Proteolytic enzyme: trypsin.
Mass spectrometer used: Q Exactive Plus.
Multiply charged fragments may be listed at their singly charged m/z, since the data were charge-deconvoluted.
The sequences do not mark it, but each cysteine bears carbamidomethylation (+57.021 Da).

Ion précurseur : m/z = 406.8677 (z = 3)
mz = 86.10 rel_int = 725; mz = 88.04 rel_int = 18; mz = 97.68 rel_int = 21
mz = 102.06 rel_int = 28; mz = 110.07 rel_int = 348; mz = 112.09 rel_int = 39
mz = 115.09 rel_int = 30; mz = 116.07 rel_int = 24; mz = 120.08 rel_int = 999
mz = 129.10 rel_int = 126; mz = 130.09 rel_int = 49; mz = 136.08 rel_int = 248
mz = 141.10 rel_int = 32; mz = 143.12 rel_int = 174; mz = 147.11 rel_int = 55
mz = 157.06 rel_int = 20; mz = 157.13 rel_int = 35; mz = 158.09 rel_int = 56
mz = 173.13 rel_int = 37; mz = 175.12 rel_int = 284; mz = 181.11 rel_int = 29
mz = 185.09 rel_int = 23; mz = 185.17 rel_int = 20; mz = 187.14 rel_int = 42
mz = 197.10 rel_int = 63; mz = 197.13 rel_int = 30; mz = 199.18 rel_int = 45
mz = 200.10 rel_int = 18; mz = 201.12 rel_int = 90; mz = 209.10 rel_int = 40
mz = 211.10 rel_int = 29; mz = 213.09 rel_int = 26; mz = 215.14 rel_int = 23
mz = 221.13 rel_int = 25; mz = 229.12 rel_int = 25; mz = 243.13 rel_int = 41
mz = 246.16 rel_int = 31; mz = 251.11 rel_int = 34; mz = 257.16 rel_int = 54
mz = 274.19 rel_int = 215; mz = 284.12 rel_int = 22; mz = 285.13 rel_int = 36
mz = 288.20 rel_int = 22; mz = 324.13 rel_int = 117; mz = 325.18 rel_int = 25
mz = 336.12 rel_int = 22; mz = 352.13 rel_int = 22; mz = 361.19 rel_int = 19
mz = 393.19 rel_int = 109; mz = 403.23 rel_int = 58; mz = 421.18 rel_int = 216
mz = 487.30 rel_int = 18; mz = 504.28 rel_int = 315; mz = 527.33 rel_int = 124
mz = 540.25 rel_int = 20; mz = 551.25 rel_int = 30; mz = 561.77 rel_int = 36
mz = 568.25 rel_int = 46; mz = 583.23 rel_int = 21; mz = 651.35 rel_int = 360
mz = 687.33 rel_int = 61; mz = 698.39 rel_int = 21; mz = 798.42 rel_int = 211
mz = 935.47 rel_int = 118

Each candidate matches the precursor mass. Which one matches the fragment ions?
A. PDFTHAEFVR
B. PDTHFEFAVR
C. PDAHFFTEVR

C; PDAHFFTEVR. Counting the matched b and y ions gives 3 for A, 3 for B and 12 for C.

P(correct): 99%
Fragment annotation: imm D = 88.04, imm E = 102.06, imm H = 110.07, imm R-NH3 = 112.09, imm F = 120.08, y1-NH3 = 158.09, y1 = 175.12, int(AH-CO) = 181.11, a2 = 185.09, int(EV-CO) = 201.12, int(AH) = 209.10, b4++ = 211.10, b2 = 213.09, int(EV) = 229.12, y2-NH3 = 257.16, y2 = 274.19, b3 = 284.12, int(HF) = 285.13, int(DAH) = 324.13, a4 = 393.19, y3 = 403.23, b4 = 421.18, y4 = 504.28, b5 = 568.25, y5 = 651.35, y6 = 798.42, y7 = 935.47